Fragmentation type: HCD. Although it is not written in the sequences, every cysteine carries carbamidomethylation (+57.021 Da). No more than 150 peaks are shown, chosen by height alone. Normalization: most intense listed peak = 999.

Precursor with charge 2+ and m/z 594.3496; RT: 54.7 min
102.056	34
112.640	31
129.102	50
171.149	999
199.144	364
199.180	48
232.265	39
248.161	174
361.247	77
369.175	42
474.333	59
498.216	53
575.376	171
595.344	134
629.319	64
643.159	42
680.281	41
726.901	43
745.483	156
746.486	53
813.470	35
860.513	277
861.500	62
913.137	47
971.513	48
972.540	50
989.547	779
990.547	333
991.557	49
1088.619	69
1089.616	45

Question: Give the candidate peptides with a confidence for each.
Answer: VVQ[Deamidated]DGITLITK
Estimated confidence: 99%

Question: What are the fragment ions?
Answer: y2 (248.16) | y3 (361.25) | y4 (474.33) | y5 (575.38) | y7 (745.48) | y8 (860.51) | y9 (989.55) | y10 (1088.62) | b2 (199.14) | y1-H2O (129.10) | y9-NH3 (972.54) | a2 (171.15) | y7 iso1 (746.49) | y9 iso1 (990.55) | y9 iso2 (991.56) | y10 iso1 (1089.62)

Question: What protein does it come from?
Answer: X-ray repair cross-complementing protein 5 (XRCC5, P13010), residues 678 to 688.